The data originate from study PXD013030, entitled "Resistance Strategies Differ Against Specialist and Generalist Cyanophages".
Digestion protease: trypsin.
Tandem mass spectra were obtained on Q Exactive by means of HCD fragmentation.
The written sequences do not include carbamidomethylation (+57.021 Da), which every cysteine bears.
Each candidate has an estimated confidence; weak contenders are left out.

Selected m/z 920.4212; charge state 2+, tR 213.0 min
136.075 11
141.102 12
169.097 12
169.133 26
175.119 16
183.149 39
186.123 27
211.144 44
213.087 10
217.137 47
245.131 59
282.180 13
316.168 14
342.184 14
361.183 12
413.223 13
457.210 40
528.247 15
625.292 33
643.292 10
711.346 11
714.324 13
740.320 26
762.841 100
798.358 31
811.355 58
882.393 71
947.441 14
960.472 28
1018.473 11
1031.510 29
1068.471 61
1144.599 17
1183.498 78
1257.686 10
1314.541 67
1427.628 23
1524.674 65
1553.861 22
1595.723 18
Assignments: 136.075 is Y immonium, 141.102 is int. AP-CO, 169.097 is int. AP, 175.119 is y1, 183.149 is int. PL-CO, 211.144 is int. PL, 217.137 is a2, 245.131 is b2, 282.180 is int. APL, 316.168 is b3, 342.184 is int. PLM, 361.183 is y3, 413.223 is b4, 457.210 is int. PLMD, 625.292 is y5, 643.292 is int. PLMDW, 714.324 is int. PLMDWA, 740.320 is y6, 762.841 is y13^2, 798.358 is y14^2, 811.355 is y7, 882.393 is y8, 1068.471 is y9, 1183.498 is y10, 1314.541 is y11, 1427.628 is y12, 1524.674 is y13, 1595.723 is y14
Top candidate: LMAPLMDWAADTYGER, 0.99
PTMs: none
Theoretical neutral mass: 1838.8331 Da
Error: -2.9 ppm
Explained intensity: 82%
Residues whose order the peaks leave open: L1-M2, T12-Y13, G14-E15